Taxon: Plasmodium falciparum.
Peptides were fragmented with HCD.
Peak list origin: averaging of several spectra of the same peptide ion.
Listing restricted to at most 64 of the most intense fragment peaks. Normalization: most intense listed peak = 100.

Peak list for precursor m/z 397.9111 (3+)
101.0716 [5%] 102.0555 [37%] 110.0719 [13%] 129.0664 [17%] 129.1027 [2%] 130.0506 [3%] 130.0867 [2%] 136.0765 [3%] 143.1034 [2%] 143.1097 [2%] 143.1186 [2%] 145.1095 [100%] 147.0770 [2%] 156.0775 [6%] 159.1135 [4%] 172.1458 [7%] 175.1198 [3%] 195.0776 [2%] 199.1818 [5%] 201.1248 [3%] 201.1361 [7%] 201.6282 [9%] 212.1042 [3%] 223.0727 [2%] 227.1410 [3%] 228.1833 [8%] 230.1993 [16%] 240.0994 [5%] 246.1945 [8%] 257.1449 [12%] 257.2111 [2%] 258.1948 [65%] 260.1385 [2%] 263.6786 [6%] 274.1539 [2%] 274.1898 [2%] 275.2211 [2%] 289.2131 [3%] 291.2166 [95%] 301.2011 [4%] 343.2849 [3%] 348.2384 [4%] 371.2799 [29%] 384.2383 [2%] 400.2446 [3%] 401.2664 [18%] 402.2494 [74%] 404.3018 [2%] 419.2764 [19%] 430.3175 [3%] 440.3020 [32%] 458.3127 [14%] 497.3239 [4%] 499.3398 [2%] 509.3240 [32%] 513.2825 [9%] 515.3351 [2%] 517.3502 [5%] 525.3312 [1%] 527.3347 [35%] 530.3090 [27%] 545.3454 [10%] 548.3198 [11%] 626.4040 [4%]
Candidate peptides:
* [iTRAQ4plex]-IISSVEQK[iTRAQ4plex] (confidence 99%)
Formula: C47[13C]6H94N12[15N]2O16
Calculated monoisotopic mass: 1190.7114 Da
Bonds covered: 7 of 7
Protein match: 14-3-3 protein I (14-3-3I, C0H4V6)
Residues: 74-81
Organism: Plasmodium falciparum
Order not fixed by the main ion series: none
Fragment annotation:
101.0716 [5%](imm. Q) 102.0555 [37%](imm. E) 110.0719 [13%](unknown) 129.0664 [17%](unknown) 129.1027 [2%](unknown) 130.0506 [3%](unknown) 130.0867 [2%](unknown) 136.0765 [3%](unknown) 143.1034 [2%](unknown) 143.1097 [2%](unknown) 143.1186 [2%](unknown) 145.1095 [100%](whole tag) 147.0770 [2%](unknown) 156.0775 [6%](unknown) 159.1135 [4%](unknown) 172.1458 [7%](unknown) 175.1198 [3%](unknown) 195.0776 [2%](unknown) 199.1818 [5%](unknown) 201.1248 [3%](int(IS)) 201.1361 [7%](unknown) 201.6282 [9%](y2-NH3++) 212.1042 [3%](unknown) 223.0727 [2%](unknown) 227.1410 [3%](unknown) 228.1833 [8%](unknown) 230.1993 [16%](a1) 240.0994 [5%](unknown) 246.1945 [8%](unknown) 257.1449 [12%](unknown) 257.2111 [2%](unknown) 258.1948 [65%](b1) 260.1385 [2%](unknown) 263.6786 [6%](unknown) 274.1539 [2%](unknown) 274.1898 [2%](y1-NH3) 275.2211 [2%](unknown) 289.2131 [3%](unknown) 291.2166 [95%](y1) 301.2011 [4%](unknown) 343.2849 [3%](a2) 348.2384 [4%](unknown) 371.2799 [29%](b2) 384.2383 [2%](unknown) 400.2446 [3%](unknown) 401.2664 [18%](y2-H2O) 402.2494 [74%](y2-NH3) 404.3018 [2%](unknown) 419.2764 [19%](y2) 430.3175 [3%](a3) 440.3020 [32%](b3-H2O) 458.3127 [14%](b3) 497.3239 [4%](unknown) 499.3398 [2%](unknown) 509.3240 [32%](unknown) 513.2825 [9%](unknown) 515.3351 [2%](unknown) 517.3502 [5%](a4) 525.3312 [1%](unknown) 527.3347 [35%](b4-H2O) 530.3090 [27%](y3-H2O) 545.3454 [10%](b4) 548.3198 [11%](y3) 626.4040 [4%](b5-H2O)